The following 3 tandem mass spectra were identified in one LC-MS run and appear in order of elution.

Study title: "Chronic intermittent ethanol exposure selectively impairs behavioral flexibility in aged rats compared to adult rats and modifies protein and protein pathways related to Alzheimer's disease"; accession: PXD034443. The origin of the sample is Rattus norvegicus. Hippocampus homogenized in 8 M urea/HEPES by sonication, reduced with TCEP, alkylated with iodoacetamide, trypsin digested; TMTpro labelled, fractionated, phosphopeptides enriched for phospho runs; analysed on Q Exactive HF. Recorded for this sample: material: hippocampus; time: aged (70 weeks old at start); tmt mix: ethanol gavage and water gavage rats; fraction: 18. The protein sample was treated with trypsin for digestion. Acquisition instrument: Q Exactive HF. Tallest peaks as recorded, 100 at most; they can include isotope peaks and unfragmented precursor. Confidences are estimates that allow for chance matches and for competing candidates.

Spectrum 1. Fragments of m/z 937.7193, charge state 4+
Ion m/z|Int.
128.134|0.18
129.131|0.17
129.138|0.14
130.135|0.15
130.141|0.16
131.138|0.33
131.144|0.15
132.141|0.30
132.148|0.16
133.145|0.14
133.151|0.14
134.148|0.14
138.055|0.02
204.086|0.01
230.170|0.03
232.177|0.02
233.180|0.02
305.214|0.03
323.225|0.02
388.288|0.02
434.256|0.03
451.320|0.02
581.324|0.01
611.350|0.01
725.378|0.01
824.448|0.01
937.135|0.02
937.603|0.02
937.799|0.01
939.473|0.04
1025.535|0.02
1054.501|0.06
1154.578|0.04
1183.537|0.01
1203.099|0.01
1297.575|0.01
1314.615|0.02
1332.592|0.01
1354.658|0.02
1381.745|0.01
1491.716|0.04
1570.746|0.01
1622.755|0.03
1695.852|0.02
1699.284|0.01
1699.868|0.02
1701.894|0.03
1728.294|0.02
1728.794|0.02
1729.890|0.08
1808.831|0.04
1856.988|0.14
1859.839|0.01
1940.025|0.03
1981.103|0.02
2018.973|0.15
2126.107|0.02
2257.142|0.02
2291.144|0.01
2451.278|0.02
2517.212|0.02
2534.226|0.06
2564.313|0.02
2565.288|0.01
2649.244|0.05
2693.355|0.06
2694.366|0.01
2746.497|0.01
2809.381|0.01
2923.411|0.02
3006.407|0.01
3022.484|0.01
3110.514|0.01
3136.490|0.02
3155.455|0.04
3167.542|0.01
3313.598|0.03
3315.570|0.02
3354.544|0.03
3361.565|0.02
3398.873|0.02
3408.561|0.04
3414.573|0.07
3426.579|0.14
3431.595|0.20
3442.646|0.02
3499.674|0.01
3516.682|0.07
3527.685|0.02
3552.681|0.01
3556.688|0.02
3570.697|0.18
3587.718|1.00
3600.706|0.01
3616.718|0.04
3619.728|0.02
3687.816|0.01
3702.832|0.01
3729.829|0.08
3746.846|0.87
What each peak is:
- y(1)+, 451.320
- y(2)+, 611.350
- y(5)+, 1025.535
- y(6)+, 1154.578
- y(8)+, 1354.658
- y(9)+, 1491.716
- y(10)+, 1622.755
- y(11)+, 1808.831
- y(13)+, 2018.973
- y(14)+, 2451.278
- y(17)+, 2809.381
- y(20)+, 3110.514
- y(21)+, 3167.542
- b(1)+, 434.256
- b(2)+, 581.324
- b(4)+, 725.378
- b(5)+, 824.448
- b(6)+, 939.473
- b(7)+, 1054.501
- b(8)+, 1183.537
- b(9)+, 1297.575
- b(10)+, 1729.890
- b(12)+, 1940.025
- b(13)+, 2126.107
- b(14)+, 2257.142
- a(10)+, 1701.894
- whole tag, 305.214
- reporter ion, 128.134
- reporter ion, 129.131
- reporter ion, 129.138
- reporter ion, 130.135
- reporter ion, 130.141
- reporter ion, 131.138
- reporter ion, 131.144
- reporter ion, 132.141
- reporter ion, 132.148
- reporter ion, 133.145
- reporter ion, 133.151
- reporter ion, 134.148
Leading candidate: [TMTpro]-EFGSVDDENK[TMTpro]PIWMHAEEREEC[Carbamidomethyl]K[TMTpro]
Conf.: confident, 99%
Observed mass: 3746.848 Da | Stretches of unproven order: P11-I12, A16-E17, R19-E21

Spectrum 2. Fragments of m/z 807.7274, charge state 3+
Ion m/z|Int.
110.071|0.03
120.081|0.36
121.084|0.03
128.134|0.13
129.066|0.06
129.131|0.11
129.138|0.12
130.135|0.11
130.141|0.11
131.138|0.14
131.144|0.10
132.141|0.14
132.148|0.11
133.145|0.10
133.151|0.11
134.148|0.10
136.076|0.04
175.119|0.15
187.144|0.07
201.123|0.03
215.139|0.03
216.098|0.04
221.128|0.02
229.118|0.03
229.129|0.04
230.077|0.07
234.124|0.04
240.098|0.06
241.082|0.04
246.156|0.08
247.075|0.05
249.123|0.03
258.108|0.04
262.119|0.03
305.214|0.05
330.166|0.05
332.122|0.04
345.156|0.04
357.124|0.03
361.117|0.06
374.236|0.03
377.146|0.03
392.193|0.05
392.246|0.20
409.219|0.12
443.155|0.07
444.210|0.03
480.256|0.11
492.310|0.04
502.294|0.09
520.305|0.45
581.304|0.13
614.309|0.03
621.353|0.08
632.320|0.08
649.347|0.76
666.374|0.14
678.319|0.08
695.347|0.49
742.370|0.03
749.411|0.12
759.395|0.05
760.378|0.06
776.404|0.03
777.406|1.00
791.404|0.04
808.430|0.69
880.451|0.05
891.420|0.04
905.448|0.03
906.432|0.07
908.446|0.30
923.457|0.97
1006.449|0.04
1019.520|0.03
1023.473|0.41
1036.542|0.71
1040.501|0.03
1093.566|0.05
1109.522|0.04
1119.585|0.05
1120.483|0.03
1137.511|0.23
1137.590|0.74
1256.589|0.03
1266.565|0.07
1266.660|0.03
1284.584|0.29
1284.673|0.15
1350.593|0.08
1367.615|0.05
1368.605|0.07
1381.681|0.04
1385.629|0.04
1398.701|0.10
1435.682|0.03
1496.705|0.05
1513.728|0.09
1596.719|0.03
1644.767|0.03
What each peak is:
- y(1)+, 175.119
- y(2)+, 246.156
- y(3)+, 409.219
- y(4)+, 480.256
- y(5)+, 581.304
- y(6)+, 695.347
- y(8)+, 923.457
- y(9)+, 1036.542
- y(10)+, 1137.590
- y(12)+, 1398.701
- y(13)+, 1513.728
- y(14)+, 1644.767
- b(1)+, 392.246
- b(2)+, 520.305
- b(3)+, 649.347
- b(4)+, 777.406
- b(5)+, 908.446
- b(6)+, 1023.473
- b(7)+, 1137.511
- b(8)+, 1284.584
- b(9)+, 1385.629
- y(2)-NH3+, 229.129
- y(3)-NH3+, 392.193
- y(6)-NH3+, 678.319
- y(7)-NH3+, 791.404
- y(8)-H2O+, 905.448
- y(8)-NH3+, 906.432
- y(9)-NH3+, 1019.520
- y(10)-H2O+, 1119.585
- y(12)-NH3+, 1381.681
- y(13)-NH3+, 1496.705
- b(2)-H2O+, 502.294
- b(3)-NH3+, 632.320
- b(4)-H2O+, 759.395
- b(4)-NH3+, 760.378
- b(5)-NH3+, 891.420
- b(6)-NH3+, 1006.449
- b(7)-NH3+, 1120.483
- b(8)-H2O+, 1266.565
- b(9)-H2O+, 1367.615
- b(9)-NH3+, 1368.605
- b(11)-NH3+, 1596.719
- a(2)+, 492.310
- a(3)+, 621.353
- a(4)+, 749.411
- a(5)+, 880.451
- a(7)+, 1109.522
- a(8)+, 1256.589
- TL-CO internal, 187.144
- LD-CO internal, 201.123
- TL internal, 215.139
- NT internal, 216.098
- FT-CO internal, 221.128
- LD internal, 229.118
- DN internal, 230.077
- NF-CO internal, 234.124
- QE-H2O internal, 240.098
- MD internal, 247.075
- FT internal, 249.123
- QE internal, 258.108
- NF internal, 262.119
- TLD internal, 330.166
- MDN internal, 361.117
- DNF internal, 377.146
- DINT internal, 444.210
- immonium F, 120.081
- immonium Y, 136.076
- whole tag, 305.214
- reporter ion, 128.134
- reporter ion, 129.131
- reporter ion, 129.138
- reporter ion, 130.135
- reporter ion, 130.141
- reporter ion, 131.138
- reporter ion, 131.144
- reporter ion, 132.141
- reporter ion, 132.148
- reporter ion, 133.145
- reporter ion, 133.151
- reporter ion, 134.148
- immonium F isotope, 121.084
Leading candidate: [TMTpro]-SQEQMDNFTLDINTAYAR
Conf.: confident, 99%
Protein: MICOS complex subunit Mic60 (Immt, Q3KR86) | Observed mass: 2420.160 Da | Stretches of unproven order: D11-I12

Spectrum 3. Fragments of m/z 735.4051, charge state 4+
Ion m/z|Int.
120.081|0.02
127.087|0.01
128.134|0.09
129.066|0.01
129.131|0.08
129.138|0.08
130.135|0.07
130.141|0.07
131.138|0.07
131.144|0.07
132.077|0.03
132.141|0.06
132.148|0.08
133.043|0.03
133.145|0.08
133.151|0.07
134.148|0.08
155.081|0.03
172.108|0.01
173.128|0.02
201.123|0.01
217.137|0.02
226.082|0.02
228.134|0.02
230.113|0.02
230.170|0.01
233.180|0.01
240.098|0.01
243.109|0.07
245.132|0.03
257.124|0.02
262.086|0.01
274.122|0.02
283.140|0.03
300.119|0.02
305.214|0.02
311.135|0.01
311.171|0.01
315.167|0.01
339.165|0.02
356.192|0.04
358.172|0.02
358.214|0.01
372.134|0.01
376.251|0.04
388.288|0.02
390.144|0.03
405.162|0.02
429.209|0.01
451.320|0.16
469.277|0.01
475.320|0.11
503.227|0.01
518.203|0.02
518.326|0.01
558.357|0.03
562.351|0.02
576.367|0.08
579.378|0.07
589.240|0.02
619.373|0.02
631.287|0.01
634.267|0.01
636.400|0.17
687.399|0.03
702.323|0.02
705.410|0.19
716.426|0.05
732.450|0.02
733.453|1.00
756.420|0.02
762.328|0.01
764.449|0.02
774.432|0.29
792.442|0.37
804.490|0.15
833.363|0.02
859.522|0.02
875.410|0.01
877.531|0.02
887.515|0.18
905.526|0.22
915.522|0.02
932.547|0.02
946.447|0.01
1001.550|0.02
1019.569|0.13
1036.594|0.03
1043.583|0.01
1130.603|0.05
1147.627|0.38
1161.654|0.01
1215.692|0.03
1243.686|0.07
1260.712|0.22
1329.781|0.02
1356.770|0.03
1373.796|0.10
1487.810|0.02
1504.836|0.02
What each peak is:
- y(1)+, 451.320
- y(2)+, 579.378
- y(3)+, 636.400
- y(4)+, 733.453
- y(5)+, 804.490
- y(6)+, 932.547
- y(8)+, 1161.654
- b(1)+, 376.251
- b(2)+, 475.320
- b(3)+, 576.367
- b(4)+, 705.410
- b(5)+, 792.442
- b(6)+, 905.526
- b(7)+, 1019.569
- b(8)+, 1147.627
- b(9)+, 1260.712
- b(10)+, 1373.796
- b(11)+, 1504.836
- y(2)-NH3+, 562.351
- y(3)-NH3+, 619.373
- y(4)-NH3+, 716.426
- y(6)-NH3+, 915.522
- y(7)-NH3+, 1043.583
- b(3)-H2O+, 558.357
- b(4)-H2O+, 687.399
- b(5)-H2O+, 774.432
- b(6)-H2O+, 887.515
- b(7)-H2O+, 1001.550
- b(8)-NH3+, 1130.603
- b(9)-NH3+, 1243.686
- b(10)-NH3+, 1356.770
- b(11)-NH3+, 1487.810
- a(5)+, 764.449
- a(6)+, 877.531
- PG-CO internal, 127.087
- PG internal, 155.081
- VT-CO internal, 173.128
- VT internal, 201.123
- IM-CO internal, 217.137
- IN internal, 228.134
- TQ internal, 230.113
- NQ internal, 243.109
- IM internal, 245.132
- QQ internal, 257.124
- C[Carbamidomethyl]T internal, 262.086
- LC[Carbamidomethyl] internal, 274.122
- PGQ internal, 283.140
- SIN internal, 315.167
- INQ internal, 356.192
- TQQ internal, 358.172
- LIM internal, 358.214
- C[Carbamidomethyl]TQ-H2O internal, 372.134
- C[Carbamidomethyl]TQ internal, 390.144
- MLC[Carbamidomethyl] internal, 405.162
- TQQA internal, 429.209
- INQL internal, 469.277
- LC[Carbamidomethyl]TQ internal, 503.227
- C[Carbamidomethyl]TQQ internal, 518.203
- immonium C(cam), 133.043
- whole tag, 305.214
- reporter ion, 128.134
- reporter ion, 129.131
- reporter ion, 129.138
- reporter ion, 130.135
- reporter ion, 130.141
- reporter ion, 131.138
- reporter ion, 131.144
- reporter ion, 132.141
- reporter ion, 132.148
- reporter ion, 133.145
- reporter ion, 133.151
- reporter ion, 134.148
Leading candidate: [TMTpro]-AVTESINQLIMLC[Carbamidomethyl]TQQAPGQK[TMTpro]
Conf.: confident, 99%
Observed mass: 2937.591 Da | Stretches of unproven order: L12-C13, T14-Q15